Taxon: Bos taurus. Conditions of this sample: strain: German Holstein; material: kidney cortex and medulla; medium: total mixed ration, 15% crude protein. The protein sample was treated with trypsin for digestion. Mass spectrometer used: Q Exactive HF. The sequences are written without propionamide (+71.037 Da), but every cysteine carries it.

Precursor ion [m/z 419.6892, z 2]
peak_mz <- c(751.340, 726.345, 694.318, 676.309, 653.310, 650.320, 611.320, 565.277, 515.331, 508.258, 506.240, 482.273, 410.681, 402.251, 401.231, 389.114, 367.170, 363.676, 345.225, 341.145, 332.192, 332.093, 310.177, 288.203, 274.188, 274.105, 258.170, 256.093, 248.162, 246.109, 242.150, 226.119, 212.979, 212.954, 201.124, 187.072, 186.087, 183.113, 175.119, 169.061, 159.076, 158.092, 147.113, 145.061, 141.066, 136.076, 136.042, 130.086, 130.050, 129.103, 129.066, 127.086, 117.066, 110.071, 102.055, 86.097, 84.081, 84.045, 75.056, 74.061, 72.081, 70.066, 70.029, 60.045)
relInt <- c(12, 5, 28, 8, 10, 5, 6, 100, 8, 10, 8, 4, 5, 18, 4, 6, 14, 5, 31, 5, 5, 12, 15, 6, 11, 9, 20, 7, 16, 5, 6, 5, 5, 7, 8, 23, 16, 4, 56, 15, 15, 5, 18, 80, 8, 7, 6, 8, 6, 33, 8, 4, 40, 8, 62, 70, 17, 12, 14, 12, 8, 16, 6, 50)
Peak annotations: y1 = 175.119 | y2 = 288.203 | y3 = 345.225 | y4 = 508.258 | y5 = 565.277 | y6 = 694.318 | y7 = 751.340 | b2 = 145.061 | b3 = 274.105 | y1-NH3 = 158.092 | y6-H2O = 676.309 | y7-H2O^2 = 367.170 | b3-H2O = 256.093 | a1 = 60.045 | a2 = 117.066 | a3 = 246.109 | parent-H2O^2 = 410.681 | internal GE-CO = 159.076 | internal GE-H2O = 169.061 | internal GE = 187.072 | immonium E-H2O = 84.045 | immonium L/I = 86.097 | immonium E = 102.055
Putative peptide: SGEGM(diox)GIR 90%
Formula: C31H55N11O14S | Explained intensity: 63% | Bonds covered: 7 of 7 | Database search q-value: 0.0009 | Stretches of unproven order: none